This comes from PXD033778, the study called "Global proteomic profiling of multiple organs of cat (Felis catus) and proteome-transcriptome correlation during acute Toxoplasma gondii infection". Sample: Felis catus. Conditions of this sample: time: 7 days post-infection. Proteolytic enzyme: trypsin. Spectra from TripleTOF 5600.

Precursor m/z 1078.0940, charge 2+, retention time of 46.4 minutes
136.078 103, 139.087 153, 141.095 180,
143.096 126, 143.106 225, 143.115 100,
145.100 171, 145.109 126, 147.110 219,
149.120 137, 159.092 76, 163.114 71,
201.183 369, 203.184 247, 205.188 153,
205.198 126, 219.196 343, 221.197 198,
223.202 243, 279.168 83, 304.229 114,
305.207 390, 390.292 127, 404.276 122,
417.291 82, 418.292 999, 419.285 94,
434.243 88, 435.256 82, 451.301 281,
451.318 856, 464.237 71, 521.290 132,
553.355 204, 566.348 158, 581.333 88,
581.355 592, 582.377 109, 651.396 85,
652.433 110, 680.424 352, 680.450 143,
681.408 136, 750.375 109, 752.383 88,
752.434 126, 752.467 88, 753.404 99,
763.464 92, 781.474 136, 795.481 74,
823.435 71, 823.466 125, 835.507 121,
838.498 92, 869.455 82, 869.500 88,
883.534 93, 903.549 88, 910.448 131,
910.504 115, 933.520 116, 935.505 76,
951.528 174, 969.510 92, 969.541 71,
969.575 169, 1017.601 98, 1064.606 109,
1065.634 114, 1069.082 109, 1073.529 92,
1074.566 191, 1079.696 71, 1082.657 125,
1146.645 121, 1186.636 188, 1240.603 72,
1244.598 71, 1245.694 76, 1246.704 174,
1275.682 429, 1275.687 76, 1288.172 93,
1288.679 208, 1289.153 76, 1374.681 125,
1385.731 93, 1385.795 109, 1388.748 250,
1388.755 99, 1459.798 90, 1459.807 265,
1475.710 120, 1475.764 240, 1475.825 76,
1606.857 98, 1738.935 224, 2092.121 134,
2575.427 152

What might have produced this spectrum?
(itraq8)-LYVTTSLYSAWDK(itraq8)
Confidence in the match: high, 99%
Other possibilities: none

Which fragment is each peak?
- b1, 418.292
- y1, 451.318
- b2, 581.355
- b3, 680.424
- y10, 1475.764
- a2, 553.355
- y7, 1186.636
- b6-H2O, 951.528
- y2, 566.348
- b4, 781.474
- y3, 752.434
- y4, 823.466
- b7, 1082.657
- y5, 910.504
- a3, 652.433
- precursor-H2O(2+), 1069.082
- Y immonium, 136.078
- b4-H2O, 763.464
- y12(2+), 869.455
- W immonium, 159.092
- b8, 1245.694
- b6, 969.541

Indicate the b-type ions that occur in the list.
b1, b2, b3, b4, b6, b7 and b8.

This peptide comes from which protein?
Methanethiol oxidase (SELENBP1, A0ABI7Z859), residues 408 to 420.

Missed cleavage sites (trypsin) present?
Missed cleavages: none.